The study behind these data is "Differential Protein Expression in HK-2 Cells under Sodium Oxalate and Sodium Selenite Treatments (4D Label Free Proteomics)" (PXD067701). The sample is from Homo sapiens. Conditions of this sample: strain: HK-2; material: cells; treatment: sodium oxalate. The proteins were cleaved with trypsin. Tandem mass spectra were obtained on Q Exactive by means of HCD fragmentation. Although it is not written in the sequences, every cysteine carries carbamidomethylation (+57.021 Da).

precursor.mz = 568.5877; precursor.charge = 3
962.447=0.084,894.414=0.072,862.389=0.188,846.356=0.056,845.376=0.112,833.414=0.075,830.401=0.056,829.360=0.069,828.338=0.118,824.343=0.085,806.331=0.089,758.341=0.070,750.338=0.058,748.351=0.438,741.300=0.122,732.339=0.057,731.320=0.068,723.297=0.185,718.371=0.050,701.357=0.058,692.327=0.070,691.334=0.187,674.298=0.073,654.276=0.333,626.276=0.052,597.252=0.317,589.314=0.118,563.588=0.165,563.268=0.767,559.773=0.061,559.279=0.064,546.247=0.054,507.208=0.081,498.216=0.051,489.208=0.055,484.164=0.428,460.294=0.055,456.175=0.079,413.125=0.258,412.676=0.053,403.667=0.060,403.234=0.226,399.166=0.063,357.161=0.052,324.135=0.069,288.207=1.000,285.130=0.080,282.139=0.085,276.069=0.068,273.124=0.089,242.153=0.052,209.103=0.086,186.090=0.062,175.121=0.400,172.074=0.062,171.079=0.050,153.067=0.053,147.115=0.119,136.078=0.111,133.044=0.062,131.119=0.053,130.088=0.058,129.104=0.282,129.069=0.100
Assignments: 175.121 (y1) | 288.207 (y2) | 403.234 (y3) | 563.268 (y4) | 282.139 (y4^2+) | 691.334 (y5) | 748.351 (y6) | 862.389 (y7) | 276.069 (b2) | 413.125 (b3) | 484.164 (b4) | 597.252 (b5) | 654.276 (b6) | 741.300 (b7) | 507.208 (b10^2+) | 546.247 (y4-17) | 674.298 (y5-17) | 731.320 (y6-17) | 845.376 (y7-17) | 723.297 (b7-18) | 824.343 (b8-18) | 412.676 (b8-18^2+) | 498.216 (b10-18^2+) | 456.175 (a4) | 626.276 (a6) | 172.074 (internal-NG) | 186.090 (internal-GQ) | 242.153 (internal-ALG) | 273.124 (internal-TNG) | 133.044 (imm C(cam))
Likeliest peptide: DCHALGSTNGQCDIR (0.99)
Elemental formula: C65H106N24O26S2
Error: +15.3 ppm
Matched intensity: 69%
Bond coverage: 13 of 14
Protein match: Laminin subunit gamma-1 (LAMC1, P11047)
Protein's organism: Homo sapiens
Precursor neutral mass: 1702.741 Da
Peptide ends: one end was not made by the enzyme
Stretches of unproven order: D1-C2